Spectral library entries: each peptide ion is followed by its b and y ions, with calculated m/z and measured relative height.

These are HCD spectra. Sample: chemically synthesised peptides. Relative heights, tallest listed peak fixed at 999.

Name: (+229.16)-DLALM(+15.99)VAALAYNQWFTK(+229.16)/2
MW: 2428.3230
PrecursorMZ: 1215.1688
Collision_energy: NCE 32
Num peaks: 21
345.197 579 b1+
376.276 669 y1+
458.281 519 b2+
477.323 490 y2+
529.318 999 b3+
624.392 559 y3+
642.402 879 b4+
789.438 450 b5+
810.471 370 y4+
888.506 300 b6+
938.530 220 y5+
959.543 310 b7+
1030.580 330 b8+
1052.573 380 y6+
1143.665 200 b9+
1214.702 150 b10+
1286.673 470 y8+
1399.757 270 y9+
1470.794 280 y10+
1541.831 270 y11+
1640.900 100 y12+

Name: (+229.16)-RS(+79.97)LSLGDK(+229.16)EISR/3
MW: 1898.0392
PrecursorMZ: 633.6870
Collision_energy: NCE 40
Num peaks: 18
175.119 909 y1+
193.639 60 b1++
262.151 160 y2+
277.138 60 b2++
375.235 360 y3+
377.197 30 b4++
386.271 390 b1+
431.271 999 y5++
488.785 50 y6++
504.278 50 y4+
517.296 70 y7++
519.763 40 b7++
573.838 100 y8++
617.354 120 y9++
673.896 190 y10++
819.455 30 b10++
861.536 120 y5+
1033.584 40 y7+

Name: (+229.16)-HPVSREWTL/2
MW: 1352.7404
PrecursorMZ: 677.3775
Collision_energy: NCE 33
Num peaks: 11
132.102 10 y1+
233.150 40 y2+
367.229 779 b1+
403.745 60 b5++
468.267 60 b6++
561.306 60 b7++
563.350 40 b3+
611.830 120 b8++
791.405 20 y6+
890.473 20 y7+
987.526 999 y8+

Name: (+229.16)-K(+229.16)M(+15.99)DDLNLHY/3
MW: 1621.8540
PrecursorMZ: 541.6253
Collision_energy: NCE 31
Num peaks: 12
182.081 30 y1+
319.140 230 y2+
425.249 50 b3++
432.224 20 y3+
482.762 140 b4++
539.304 100 b5++
596.326 999 b6++
652.868 869 b7++
659.351 20 y5+
721.397 20 b8++
774.378 10 y6+
1191.644 20 b6+

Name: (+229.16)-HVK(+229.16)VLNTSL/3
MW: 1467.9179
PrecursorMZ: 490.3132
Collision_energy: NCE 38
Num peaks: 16
110.071 40 immonium H
132.102 210 y1+
184.118 20 b1++
219.134 200 y2+
233.652 30 b2++
320.182 10 y3+
367.229 290 b1+
412.281 959 b3++
434.225 30 y4+
461.816 999 b4++
466.298 80 b2+
518.358 559 b5++
575.379 839 b6++
625.903 130 b7++
669.419 40 b8++
922.624 10 b4+

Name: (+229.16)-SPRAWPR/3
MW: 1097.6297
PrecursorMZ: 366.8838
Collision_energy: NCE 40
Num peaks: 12
136.589 30 y2++
175.119 999 y1+
272.172 529 y2+
285.682 380 b3++
317.202 699 b1+
321.200 110 b4++
343.198 20 y5++
391.725 180 y6++
414.240 130 b5++
458.251 150 y3+
529.288 350 y4+
782.442 20 y6+

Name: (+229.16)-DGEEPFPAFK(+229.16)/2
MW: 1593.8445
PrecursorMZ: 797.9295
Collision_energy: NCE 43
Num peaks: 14
345.197 809 b1+
376.276 739 y1+
402.219 350 b2+
523.344 480 y2+
531.261 999 b3+
594.381 140 y3+
660.304 749 b4+
691.434 859 y4+
757.357 290 b5+
838.502 90 y5+
904.425 210 b6+
935.555 130 y6+
1001.478 20 b7+
1072.515 20 b8+

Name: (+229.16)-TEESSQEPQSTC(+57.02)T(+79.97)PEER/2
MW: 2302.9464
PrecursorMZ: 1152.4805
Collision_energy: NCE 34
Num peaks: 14
175.119 140 y1+
304.162 220 y2+
331.218 80 b1+
460.260 110 b2+
530.257 999 y4+
589.303 140 b3+
676.335 90 b4+
763.367 60 b5+
891.426 120 b6+
1020.468 519 b7+
1245.580 70 b9+
1284.493 80 y10+
1332.612 30 b10+
1433.659 30 b11+

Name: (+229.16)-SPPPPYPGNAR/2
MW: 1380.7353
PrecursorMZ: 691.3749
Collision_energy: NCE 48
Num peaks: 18
175.119 529 y1+
246.156 150 y2+
257.640 80 y5++
317.202 999 b1+
339.172 50 y6++
360.199 60 y3+
387.698 110 y7++
414.255 270 b2+
417.220 80 y4+
436.225 410 y8++
511.308 30 b3+
514.273 989 y5+
677.337 190 y6+
774.389 739 y7+
868.477 30 b6+
871.442 679 y8+
968.495 320 y9+
1065.548 230 y10+

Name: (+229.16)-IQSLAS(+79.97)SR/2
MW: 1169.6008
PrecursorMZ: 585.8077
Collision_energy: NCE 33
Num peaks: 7
175.119 999 y1+
262.151 759 y2+
343.254 689 b1+
471.313 380 b2+
558.345 529 b3+
671.429 470 b4+
742.466 160 b5+

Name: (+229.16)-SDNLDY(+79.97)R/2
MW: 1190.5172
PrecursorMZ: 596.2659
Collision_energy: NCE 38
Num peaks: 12
175.119 140 y1+
317.202 40 b1+
418.149 999 y2+
432.229 170 b2+
533.176 20 y3+
546.272 120 b3+
646.260 20 y4+
659.356 70 b4+
760.303 110 y5+
774.383 609 b5+
875.329 30 y6+
1017.413 40 b6+

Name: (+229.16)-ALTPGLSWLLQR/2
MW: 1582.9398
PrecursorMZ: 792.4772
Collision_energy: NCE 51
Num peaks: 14
175.119 380 y1+
301.207 999 b1+
303.178 70 y2+
414.291 519 b2+
416.262 40 y3+
515.339 460 b3+
529.346 40 y4+
669.413 270 b5+
715.425 30 y5+
782.497 80 b6+
802.457 10 y6+
869.529 70 b7+
972.562 10 y8+
1069.615 20 y9+

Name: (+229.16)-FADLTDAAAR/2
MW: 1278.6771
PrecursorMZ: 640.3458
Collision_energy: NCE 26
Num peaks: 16
175.119 270 y1+
317.193 20 y3+
377.239 150 b1+
388.230 999 y4+
448.276 80 b2+
503.257 30 y5+
563.303 529 b3+
676.387 70 b4+
717.389 509 y7+
777.434 30 b5+
832.416 90 y8+
892.461 909 b6+
903.453 190 y9+
963.498 110 b7+
1034.536 150 b8+
1105.573 160 b9+